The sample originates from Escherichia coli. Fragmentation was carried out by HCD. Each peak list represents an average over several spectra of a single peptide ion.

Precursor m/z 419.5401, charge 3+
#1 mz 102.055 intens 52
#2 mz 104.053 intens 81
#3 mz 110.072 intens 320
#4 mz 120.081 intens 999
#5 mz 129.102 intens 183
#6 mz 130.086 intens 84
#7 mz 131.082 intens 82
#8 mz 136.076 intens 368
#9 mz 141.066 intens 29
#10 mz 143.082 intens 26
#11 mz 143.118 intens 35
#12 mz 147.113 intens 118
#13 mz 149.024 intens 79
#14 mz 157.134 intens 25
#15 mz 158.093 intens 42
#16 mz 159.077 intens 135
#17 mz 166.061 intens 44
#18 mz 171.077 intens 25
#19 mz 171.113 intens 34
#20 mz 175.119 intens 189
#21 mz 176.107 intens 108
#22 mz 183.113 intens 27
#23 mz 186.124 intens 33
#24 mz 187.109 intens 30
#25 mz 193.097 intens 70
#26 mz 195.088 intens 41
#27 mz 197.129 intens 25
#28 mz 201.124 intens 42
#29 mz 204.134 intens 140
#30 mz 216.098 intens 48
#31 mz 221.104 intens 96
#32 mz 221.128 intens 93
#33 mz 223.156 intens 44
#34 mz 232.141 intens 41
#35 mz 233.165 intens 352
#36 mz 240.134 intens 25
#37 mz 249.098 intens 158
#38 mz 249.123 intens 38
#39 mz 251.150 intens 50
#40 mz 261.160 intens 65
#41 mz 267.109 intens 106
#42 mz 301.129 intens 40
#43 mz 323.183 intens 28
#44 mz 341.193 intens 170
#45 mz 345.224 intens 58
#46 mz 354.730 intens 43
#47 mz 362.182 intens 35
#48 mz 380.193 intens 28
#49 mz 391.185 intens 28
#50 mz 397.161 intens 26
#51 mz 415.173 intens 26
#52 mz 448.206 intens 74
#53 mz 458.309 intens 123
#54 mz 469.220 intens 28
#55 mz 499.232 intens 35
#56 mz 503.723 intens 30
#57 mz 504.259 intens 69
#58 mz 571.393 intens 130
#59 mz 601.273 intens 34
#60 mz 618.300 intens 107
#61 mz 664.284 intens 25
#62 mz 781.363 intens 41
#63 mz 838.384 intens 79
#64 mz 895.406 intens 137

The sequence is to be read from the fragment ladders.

A precursor at m/z 419.5401 with charge 3+ means a neutral mass of 1255.598 Da.

y ions read from the C-terminal end; the starting point is water plus a proton (19.018):
y1 147.113: +128.095 = K
y2 204.134: +57.021 = G
y3 341.193: +137.059 = H
y4 504.259: +163.066 = Y
y5 618.300: +114.041 = N
y6 781.363: +163.063 = Y
y7 838.384: +57.021 = G
y8 895.406: +57.022 = G
From the final y ion to the whole peptide (MH+): 361.20 = residues not identified by this step

Result: [gap 361.20]GGYNYHGK, incomplete where a mass is shown.

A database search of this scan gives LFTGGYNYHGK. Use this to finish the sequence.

- LFT: calculated 361.200, observed 361.20
Whole peptide: calculated 1255.599 Da, measured 1255.598.

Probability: 0.99
Matched peaks:
147.113 → y1 +K
204.134 → y2 +G
341.193 → y3 +H
504.259 → y4 +Y
618.300 → y5 +N
781.363 → y6 +Y
391.185 → y6++
838.384 → y7 +G
895.406 → y8 +G
448.206 → y8++
261.160 → b2 +LF
129.102 → y1-H2O
130.086 → y1-NH3
186.124 → y2-H2O
187.109 → y2-NH3
323.183 → y3-H2O
601.273 → y5-NH3
233.165 → a2
131.082 → int(TG-CO)
141.066 → int(TG-H2O)
159.077 → int(TG)
195.088 → int(HG)
216.098 → int(TGG)
221.128 → int(FT-CO)
249.123 → int(FT)
301.129 → int(YH)
415.173 → int(NYH)
110.072 → Imm-H
120.081 → Imm-F
136.076 → Imm-Y